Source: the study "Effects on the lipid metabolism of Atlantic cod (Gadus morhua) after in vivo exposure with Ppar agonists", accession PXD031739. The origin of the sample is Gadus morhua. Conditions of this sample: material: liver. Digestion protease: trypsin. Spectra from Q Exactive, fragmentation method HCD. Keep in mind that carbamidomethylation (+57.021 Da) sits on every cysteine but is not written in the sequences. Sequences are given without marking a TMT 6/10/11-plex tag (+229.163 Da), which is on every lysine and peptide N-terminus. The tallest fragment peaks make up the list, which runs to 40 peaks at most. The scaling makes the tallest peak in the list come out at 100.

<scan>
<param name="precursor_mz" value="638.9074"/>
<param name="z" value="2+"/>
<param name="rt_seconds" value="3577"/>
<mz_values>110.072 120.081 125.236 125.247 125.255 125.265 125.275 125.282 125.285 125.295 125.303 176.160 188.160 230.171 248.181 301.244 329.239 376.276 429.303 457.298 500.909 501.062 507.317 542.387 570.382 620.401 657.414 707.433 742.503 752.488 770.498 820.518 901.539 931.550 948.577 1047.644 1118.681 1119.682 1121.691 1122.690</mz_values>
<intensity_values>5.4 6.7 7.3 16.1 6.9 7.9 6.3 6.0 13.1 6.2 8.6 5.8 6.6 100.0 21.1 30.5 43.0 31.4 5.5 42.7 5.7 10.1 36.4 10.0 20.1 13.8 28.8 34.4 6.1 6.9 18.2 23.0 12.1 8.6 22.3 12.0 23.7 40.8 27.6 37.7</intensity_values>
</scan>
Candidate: VQLSIMK [high, 99%]
Modifications: only the fixed ones
Elemental formula: C52[13C]8H107N11[15N]2O14S
Precursor mass error: +1.0 ppm
Backbone bonds with an ion: 6 of 6
Observed mass: 1275.800 Da
Ion assignments: 230.171 -> cleaved tag, 301.244 -> a1, 329.239 -> b1, 376.276 -> y1, 429.303 -> a2, 457.298 -> b2, 507.317 -> y2, 542.387 -> a3, 570.382 -> b3, 620.401 -> y3, 657.414 -> b4, 707.433 -> y4, 742.503 -> a5, 752.488 -> b5-H2O, 770.498 -> b5, 820.518 -> y5, 901.539 -> b6, 931.550 -> y6-NH3, 948.577 -> y6